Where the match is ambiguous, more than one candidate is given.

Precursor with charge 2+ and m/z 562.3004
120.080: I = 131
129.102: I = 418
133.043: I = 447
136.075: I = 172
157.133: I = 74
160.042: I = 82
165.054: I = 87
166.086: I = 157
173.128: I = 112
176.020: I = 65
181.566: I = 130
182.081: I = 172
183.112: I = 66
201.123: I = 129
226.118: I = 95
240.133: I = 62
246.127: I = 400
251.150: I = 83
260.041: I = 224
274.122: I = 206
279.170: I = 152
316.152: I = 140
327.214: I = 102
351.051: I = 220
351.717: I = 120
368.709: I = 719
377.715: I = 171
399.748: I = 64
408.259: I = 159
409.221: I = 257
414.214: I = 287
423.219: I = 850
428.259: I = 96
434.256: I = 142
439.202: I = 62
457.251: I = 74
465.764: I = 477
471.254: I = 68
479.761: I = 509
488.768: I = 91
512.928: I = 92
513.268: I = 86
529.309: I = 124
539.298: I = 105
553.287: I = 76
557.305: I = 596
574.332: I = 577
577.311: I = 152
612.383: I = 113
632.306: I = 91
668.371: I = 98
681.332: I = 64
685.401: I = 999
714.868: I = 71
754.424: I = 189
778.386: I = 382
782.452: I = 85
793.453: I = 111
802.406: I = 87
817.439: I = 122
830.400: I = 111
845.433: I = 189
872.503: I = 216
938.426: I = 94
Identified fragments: 685.401 = b6; 423.219 = b7^2+; 557.305 = b5; 479.761 = b8^2+; 133.043 = Imm-C(cam); 414.214 = b7-H2O^2+; 845.433 = b7; 166.086 = y1; 279.170 = y2; 120.080 = Imm-F; 529.309 = a5; 817.439 = a7; 539.298 = b5-H2O; 327.214 = b3; 668.371 = b6-NH3; 428.259 = b4; 439.202 = y3
ID: RVATEKC(+57.02)LF - near certain, 99%
Modified residues: carbamidomethylation on C7 | Formula: C49H82N14O14S | Theoretical neutral mass: 1122.5856 Da | Precursor mass error: +0.6 ppm | Explained intensity: 39% | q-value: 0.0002 | Residues the ladder does not order: R1-A3

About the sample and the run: Species of origin: Homo sapiens. Sarkosyl-insoluble, pronase-treated TDP-43 filaments dissolved in HFIP, reduced, alkylated, chymotrypsin-digested, STAGE-tip fractionated; nanoLC C18 (HSS T3) on Orbitrap Eclipse, DDA HCD MS2. Cleavage enzyme: chymotrypsin. Spectra were recorded on Orbitrap Eclipse using HCD fragmentation.